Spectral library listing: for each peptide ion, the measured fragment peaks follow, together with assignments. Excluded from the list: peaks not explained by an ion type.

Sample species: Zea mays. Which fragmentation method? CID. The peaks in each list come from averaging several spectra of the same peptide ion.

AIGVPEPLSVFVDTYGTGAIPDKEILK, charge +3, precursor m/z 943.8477
<peaks>
185.125 <2> (b2)
242.145 <28> (b3)
298.170 <2> (int. PLS)
313.217 <54> (a4)
341.212 <49> (b4)
437.233 <3> (int. PEPL)
438.264 <3> (b5)
524.263 <2> (int. PEPLS)
567.305 <8> (b6)
630.410 <4> (y5)
777.440 <2> (b8)
842.487 <16> (y7)
860.450 <2> (y16++)
863.455 <4> (y24+++)
882.462 <2> (y25+++)
933.985 <4> (y17++)
937.831 <3> (p-H2O+++)
955.569 <3> (y8)
983.517 <2> (y18++)
1027.034 <4> (y19++)
1083.626 <3> (y10)
1132.100 <21> (y21++)
1196.621 <3> (y22++)
1236.141 <3> (y23-H2O++)
1241.695 <3> (y12)
1245.147 <100> (y23++)
1323.192 <8> (y25++)
</peaks>
Chance of being right: 0.99

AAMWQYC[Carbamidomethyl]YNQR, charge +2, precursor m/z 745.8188
<peaks>
274.116 <9> (b3)
290.126 <8> (int. MW-CO)
303.171 <5> (y2)
315.138 <11> (int. WQ)
318.120 <8> (int. MW)
389.156 <3> (int. AMW)
417.214 <16> (y3)
432.199 <12> (a4)
446.177 <11> (int. MWQ)
460.193 <18> (b4)
516.212 <6> (y7++)
560.258 <4> (a5)
571.225 <4> (b5-NH3)
580.274 <25> (y4)
588.250 <15> (b5)
600.738 <13> (y8-NH3++)
609.251 <28> (y8++)
666.258 <7> (y9-NH3++)
674.770 <15> (y9++)
710.291 <4> (y10++)
723.309 <5> (a6)
734.286 <4> (b6-NH3)
737.297 <6> (p-NH3++)
740.303 <59> (y5)
751.313 <11> (b6)
886.337 <5> (y6-NH3)
903.364 <100> (y6)
911.340 <3> (b7)
1014.394 <16> (y7-NH3)
1031.422 <72> (y7)
1217.501 <24> (y8)
1348.536 <4> (y9)
</peaks>
Chance of being right: 0.99

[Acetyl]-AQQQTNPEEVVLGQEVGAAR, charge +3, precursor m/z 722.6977
<peaks>
356.141 <9> (int. PEE)
370.165 <6> (b3)
473.276 <18> (y5)
498.223 <14> (b4)
554.276 <7> (int. PEEVV)
599.268 <15> (b5)
602.318 <16> (y6)
695.301 <10> (b6-H2O)
713.315 <10> (b6)
727.375 <9> (y14++)
730.374 <19> (y7)
787.394 <100> (y8)
900.477 <55> (y9)
999.546 <19> (y10)
1068.447 <8> (b9)
</peaks>
Chance of being right: 0.99

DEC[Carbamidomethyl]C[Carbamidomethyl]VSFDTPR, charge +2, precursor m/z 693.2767
<peaks>
245.072 <6> (b2)
272.169 <7> (y2)
321.062 <5> (int. C[Carbamidomethyl]C[Carbamidomethyl])
373.214 <9> (y3)
387.092 <3> (b3-H2O)
405.102 <14> (b3)
420.130 <6> (int. C[Carbamidomethyl]C[Carbamidomethyl]V)
488.239 <11> (y4)
537.136 <5> (a4)
562.723 <4> (y9-NH3++)
565.128 <13> (b4)
571.233 <22> (y9++)
635.305 <26> (y5)
636.203 <6> (a5)
664.197 <6> (b5)
704.326 <6> (y6-H2O)
722.337 <100> (y6)
751.230 <5> (b6)
821.403 <46> (y7)
981.432 <36> (y8)
1141.462 <12> (y9)
</peaks>
Chance of being right: 0.99